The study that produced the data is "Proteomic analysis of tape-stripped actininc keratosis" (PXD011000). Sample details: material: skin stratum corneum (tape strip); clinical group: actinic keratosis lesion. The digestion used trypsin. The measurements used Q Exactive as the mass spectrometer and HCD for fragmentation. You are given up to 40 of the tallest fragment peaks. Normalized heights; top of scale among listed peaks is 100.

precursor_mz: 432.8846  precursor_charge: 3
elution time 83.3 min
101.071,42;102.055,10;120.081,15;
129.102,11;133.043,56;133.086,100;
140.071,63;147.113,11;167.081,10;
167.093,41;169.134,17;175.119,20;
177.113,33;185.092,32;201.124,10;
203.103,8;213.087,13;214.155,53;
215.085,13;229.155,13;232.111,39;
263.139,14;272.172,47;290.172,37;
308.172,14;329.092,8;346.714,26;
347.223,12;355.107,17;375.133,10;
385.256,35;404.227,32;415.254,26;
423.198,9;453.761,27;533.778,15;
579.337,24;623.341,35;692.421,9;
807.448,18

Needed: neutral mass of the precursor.
The m/z less the proton mass (1.00728), all multiplied by 3, is 1295.632 Da.

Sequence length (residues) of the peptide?
It has 10 residues.

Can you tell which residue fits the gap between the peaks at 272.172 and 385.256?
The difference is 113.084, which corresponds to leucine or isoleucine (L/I), residue mass 113.084.

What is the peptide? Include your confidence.
ETC(+57.02)VDLH(+57.02)LPR (confidence 90%)

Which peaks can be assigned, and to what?
y1: 175.12
y2: 272.17
y3: 385.26
y4: 579.34
y4^2: 290.17
y5: 692.42
y5^2: 346.71
y6: 807.45
y6^2: 404.23
y7^2: 453.76
y8^2: 533.78
b2-18: 213.09
a1: 102.06
a2: 203.10
int. C(+57.02)VD: 375.13
int. DLH(+57.02): 423.20
imm C(cam): 133.04

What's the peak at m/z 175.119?
The peak at m/z 175.119 comes from y1, that is, the last residue (R), charge 1+.

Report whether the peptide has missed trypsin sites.
It has none.

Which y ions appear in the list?
y1, y2, y3, y4, y5, y6, y7 and y8.